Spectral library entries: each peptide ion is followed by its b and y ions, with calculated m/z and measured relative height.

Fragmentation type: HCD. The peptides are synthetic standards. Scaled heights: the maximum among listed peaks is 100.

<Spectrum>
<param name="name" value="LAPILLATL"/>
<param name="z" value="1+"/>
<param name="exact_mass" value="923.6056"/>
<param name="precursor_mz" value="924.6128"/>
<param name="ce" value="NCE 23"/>
<mz>233.1496 282.1812 395.2653 508.3493 530.3548 621.4334 692.4705 740.4916 793.5182</mz>
<ab>2 5 19 64 12 96 100 52 64</ab>
<ion>"y2" "b3" "b4" "b5" "y5" "b6" "b7" "y7" "b8"</ion>
</Spectrum>

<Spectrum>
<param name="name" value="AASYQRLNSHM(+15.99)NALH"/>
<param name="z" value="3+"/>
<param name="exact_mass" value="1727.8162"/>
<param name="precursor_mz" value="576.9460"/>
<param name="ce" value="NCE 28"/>
<mz>143.0815 156.0768 230.1135 269.1608 369.6712 413.1872 454.2408 564.7809 601.2762 604.8013 638.2986 668.8306 695.3201 730.8386 738.3351 750.3622 787.3806 793.8782 829.3968 904.4636 991.4955</mz>
<ab>32 100 11 8 5 5 5 8 11 5 8 13 16 42 3 21 34 76 13 5 5</ab>
<ion>"b2" "y1" "b3" "y2" "y6²⁺" "y7²⁺" "y4" "b10²⁺" "y5" "y10²⁺" "b11²⁺" "y11²⁺" "b12²⁺" "b13²⁺" "y6" "y12²⁺" "b14²⁺" "y13²⁺" "y14²⁺" "b8" "b9"</ion>
</Spectrum>

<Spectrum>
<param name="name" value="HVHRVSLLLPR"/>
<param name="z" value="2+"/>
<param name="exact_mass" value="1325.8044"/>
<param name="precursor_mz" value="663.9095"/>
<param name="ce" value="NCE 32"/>
<mz>175.1190 237.1346 272.1717 385.2558 415.2432 471.7852 477.3164 528.3273 530.2946 545.8458 595.3800 698.4559 797.5244 829.4791 942.5632 1055.6472</mz>
<ab>100 52 34 6 18 36 6 14 9 29 10 13 18 6 26 44</ab>
<ion>"y1" "b2" "y2" "y3" "b7²⁺" "b8²⁺" "y8²⁺" "b9²⁺" "b4" "y9²⁺" "y10²⁺" "y6" "y7" "b7" "b8" "b9"</ion>
</Spectrum>

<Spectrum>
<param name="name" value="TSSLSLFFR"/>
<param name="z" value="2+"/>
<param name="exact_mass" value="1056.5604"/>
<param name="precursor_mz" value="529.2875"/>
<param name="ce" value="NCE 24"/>
<mz>175.1190 189.0870 276.1190 322.1874 389.2031 435.2476 469.2558 476.2351 478.7636 582.3398 589.3192 669.3719 782.4559 869.4880 956.5200</mz>
<ab>5 30 13 8 8 3 28 3 3 29 2 100 50 79 12</ab>
<ion>"y1" "b2" "b3" "y2" "b4" "y7²⁺" "y3" "b5" "y8²⁺" "y4" "b6" "y5" "y6" "y7" "y8"</ion>
</Spectrum>

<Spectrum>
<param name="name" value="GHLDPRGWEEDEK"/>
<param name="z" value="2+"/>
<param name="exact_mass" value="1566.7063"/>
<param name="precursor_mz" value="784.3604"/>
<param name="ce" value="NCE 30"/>
<mz>147.1128 195.0876 276.1554 308.1717 391.1823 423.1987 520.2249 524.7516 573.2647 646.7864 649.2675 676.3525 687.3203 711.3077 755.8497 892.3683 1048.4694 1145.5222 1177.5385 1260.5491 1292.5654 1373.6332 1421.6080</mz>
<ab>9 52 24 18 6 82 6 2 23 9 2 2 4 12 5 4 7 100 6 6 25 7 7</ab>
<ion>"y1" "b2" "y2" "b3" "y3" "b4" "y4" "b9²⁺" "y9²⁺" "b11²⁺" "y5" "b6" "y11²⁺" "b12²⁺" "y12²⁺" "y7" "y8" "y9" "b10" "y10" "b11" "y11" "b12"</ion>
</Spectrum>

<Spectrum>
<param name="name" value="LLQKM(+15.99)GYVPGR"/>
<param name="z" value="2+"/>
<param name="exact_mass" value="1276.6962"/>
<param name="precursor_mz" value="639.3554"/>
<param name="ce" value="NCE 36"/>
<mz>175.1190 227.1754 232.1404 329.1932 355.2340 428.2616 462.2420 526.2713 582.8134 591.3250 648.3464 795.3818 923.4767 1051.5353</mz>
<ab>17 23 6 100 12 27 18 5 5 17 100 47 24 12</ab>
<ion>"y1" "b2" "y2" "y3" "b3" "y4" "y8²⁺" "y9²⁺" "y10²⁺" "y5" "y6" "y7" "y8" "y9"</ion>
</Spectrum>

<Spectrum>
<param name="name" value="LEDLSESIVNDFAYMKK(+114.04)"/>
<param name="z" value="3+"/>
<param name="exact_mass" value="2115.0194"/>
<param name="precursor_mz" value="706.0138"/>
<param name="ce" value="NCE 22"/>
<mz>243.1339 261.1557 358.1609 389.2507 471.2449 520.2912 558.2770 565.7686 615.3028 683.3545 715.3608 754.3916 774.3516 779.8821 823.3981 879.9402 887.4357 901.4600 928.4427 937.4537 986.5041 1001.9750 1130.5299 1215.5740</mz>
<ab>42 20 19 7 8 14 8 13 15 37 10 35 9 10 31 8 10 11 15 100 7 26 17 17</ab>
<ion>"b2" "y1" "b3" "y2" "b4" "y3" "b5" "y8²⁺" "y9²⁺" "y4" "y11²⁺" "y5" "b7" "y12²⁺" "y13²⁺" "y14²⁺" "b8" "y6" "b16²⁺" "y15²⁺" "b9" "y16²⁺" "y8" "b11"</ion>
</Spectrum>

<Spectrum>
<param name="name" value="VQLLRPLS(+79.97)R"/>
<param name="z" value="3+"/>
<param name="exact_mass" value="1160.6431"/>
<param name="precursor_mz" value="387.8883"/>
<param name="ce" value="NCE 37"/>
<mz>175.1190 228.1343 410.7738 820.5403</mz>
<ab>100 67 10 16</ab>
<ion>"y1" "b2" "b7²⁺" "b7"</ion>
</Spectrum>

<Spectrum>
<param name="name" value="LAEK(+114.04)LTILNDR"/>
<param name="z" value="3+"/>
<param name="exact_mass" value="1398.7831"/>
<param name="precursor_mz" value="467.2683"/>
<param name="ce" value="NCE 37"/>
<mz>175.1190 185.1284 259.1401 290.1459 314.1711 404.1888 442.2660 517.2729 556.3090 613.3430 630.3569 669.3930 731.4046 770.4407 844.4887 1086.6266</mz>
<ab>36 15 2 6 3 46 2 100 9 3 45 5 41 6 22 1</ab>
<ion>"y1" "b2" "y4²⁺" "y2" "b3" "y3" "b7²⁺" "y4" "b4" "b10²⁺" "y5" "b5" "y6" "b6" "y7" "y8"</ion>
</Spectrum>